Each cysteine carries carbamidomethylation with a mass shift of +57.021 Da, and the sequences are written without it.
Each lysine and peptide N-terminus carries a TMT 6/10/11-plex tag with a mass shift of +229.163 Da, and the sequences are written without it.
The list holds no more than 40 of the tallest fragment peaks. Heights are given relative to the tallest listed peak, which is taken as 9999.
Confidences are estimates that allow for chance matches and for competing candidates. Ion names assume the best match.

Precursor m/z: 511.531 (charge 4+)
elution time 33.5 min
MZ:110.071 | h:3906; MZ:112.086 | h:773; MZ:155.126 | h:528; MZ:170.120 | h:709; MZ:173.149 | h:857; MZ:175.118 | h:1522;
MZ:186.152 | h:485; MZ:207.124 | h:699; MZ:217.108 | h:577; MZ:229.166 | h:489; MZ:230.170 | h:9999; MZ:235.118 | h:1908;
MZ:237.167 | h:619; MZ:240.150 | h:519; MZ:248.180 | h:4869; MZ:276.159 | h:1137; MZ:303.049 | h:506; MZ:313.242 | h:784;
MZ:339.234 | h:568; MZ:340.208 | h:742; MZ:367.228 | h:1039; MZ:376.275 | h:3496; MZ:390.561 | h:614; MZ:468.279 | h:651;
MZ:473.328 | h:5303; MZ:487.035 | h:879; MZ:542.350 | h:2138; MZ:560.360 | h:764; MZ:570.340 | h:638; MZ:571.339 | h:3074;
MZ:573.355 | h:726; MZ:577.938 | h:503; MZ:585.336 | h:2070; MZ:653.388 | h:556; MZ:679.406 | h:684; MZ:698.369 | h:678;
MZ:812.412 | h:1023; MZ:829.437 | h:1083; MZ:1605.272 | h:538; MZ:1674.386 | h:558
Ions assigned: 376.275 [y1]; 473.328 [y2]; 237.167 [y2++]; 367.228 [b1]; 468.279 [b2]; 698.369 [b4]; 812.412 [b5]; 585.336 [b6++]; 390.561 [b6+++]; 542.350 [y3-H3PO4]; 679.406 [y4-H3PO4]; 340.208 [y4-H3PO4++]; 276.159 [b3-H2O++]; 339.234 [a1]; 487.035 [prec-H3PO4++++]; 207.124 [internal-PH-CO]; 235.118 [internal-PH]; 110.071 [imm. H]; 230.170 [whole tag]
Ranked matches: {"HTTENKPHS[+79.9663]PK": "confident, 99%"}
Elemental formula: C78[13C]12H147N21[15N]3O27P
Calculated monoisotopic mass: 2042.0919 Da
Residues the ladder does not order: T3-E4, P7-S9

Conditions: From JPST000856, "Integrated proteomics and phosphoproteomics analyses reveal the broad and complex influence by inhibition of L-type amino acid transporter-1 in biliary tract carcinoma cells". Sample organism: Homo sapiens. Sample conditions: strain: HuCCT1; material: biliary tract cancer cells; extract: IMAC phosphopeptide enrichment. Digestion of the proteins employed trypsin. Spectrometer: Q Exactive.